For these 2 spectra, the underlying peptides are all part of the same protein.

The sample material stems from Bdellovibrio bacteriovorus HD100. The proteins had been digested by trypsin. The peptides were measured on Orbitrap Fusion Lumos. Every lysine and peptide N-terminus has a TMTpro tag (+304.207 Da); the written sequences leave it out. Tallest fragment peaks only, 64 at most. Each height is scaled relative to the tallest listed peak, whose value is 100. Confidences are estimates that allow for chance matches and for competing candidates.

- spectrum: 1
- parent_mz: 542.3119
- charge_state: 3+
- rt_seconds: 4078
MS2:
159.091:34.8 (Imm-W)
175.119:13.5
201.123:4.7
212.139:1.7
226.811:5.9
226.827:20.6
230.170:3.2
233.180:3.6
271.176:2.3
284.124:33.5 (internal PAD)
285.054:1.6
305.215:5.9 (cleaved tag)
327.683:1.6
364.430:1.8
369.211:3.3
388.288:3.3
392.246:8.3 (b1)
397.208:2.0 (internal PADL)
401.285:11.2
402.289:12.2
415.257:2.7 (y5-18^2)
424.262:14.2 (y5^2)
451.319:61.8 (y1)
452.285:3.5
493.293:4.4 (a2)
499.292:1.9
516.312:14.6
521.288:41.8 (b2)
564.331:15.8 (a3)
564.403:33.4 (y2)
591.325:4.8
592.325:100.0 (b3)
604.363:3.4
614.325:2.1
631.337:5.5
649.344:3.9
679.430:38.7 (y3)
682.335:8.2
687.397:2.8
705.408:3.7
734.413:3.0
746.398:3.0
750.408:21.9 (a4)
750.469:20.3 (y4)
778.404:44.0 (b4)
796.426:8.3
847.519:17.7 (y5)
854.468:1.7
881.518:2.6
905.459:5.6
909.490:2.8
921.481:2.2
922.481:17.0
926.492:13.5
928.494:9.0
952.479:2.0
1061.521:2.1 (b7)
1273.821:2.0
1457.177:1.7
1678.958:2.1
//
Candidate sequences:
- SEAWPADLK	0.99

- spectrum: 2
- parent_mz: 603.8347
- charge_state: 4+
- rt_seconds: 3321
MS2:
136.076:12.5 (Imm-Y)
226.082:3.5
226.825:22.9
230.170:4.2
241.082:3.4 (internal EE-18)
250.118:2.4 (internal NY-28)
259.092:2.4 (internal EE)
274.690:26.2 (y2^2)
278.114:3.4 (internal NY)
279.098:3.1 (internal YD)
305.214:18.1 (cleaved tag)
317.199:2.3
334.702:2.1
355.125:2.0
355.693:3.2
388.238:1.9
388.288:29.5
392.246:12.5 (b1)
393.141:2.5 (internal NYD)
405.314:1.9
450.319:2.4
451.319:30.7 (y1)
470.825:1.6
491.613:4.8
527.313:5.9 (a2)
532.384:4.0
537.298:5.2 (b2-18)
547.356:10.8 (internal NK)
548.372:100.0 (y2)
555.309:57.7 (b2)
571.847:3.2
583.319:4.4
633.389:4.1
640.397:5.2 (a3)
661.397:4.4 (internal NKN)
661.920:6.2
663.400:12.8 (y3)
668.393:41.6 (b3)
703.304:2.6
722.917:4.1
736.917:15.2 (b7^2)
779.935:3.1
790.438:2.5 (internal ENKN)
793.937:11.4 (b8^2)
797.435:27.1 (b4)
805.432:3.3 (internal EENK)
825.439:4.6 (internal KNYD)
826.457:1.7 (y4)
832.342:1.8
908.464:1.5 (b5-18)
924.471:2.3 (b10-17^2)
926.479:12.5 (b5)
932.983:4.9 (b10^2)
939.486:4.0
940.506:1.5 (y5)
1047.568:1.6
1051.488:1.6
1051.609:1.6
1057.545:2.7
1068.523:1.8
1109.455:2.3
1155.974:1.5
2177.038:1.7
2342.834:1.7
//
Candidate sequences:
- SYLEENKNYDPK	0.99

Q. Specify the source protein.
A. Hydroxymethylbilane synthase (hemC, Q6MHU0).

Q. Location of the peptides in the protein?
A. SEAWPADLK (343-351), SYLEENKNYDPK (474-485).

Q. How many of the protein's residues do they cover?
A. Covered: 21 of 502 residues = 4%.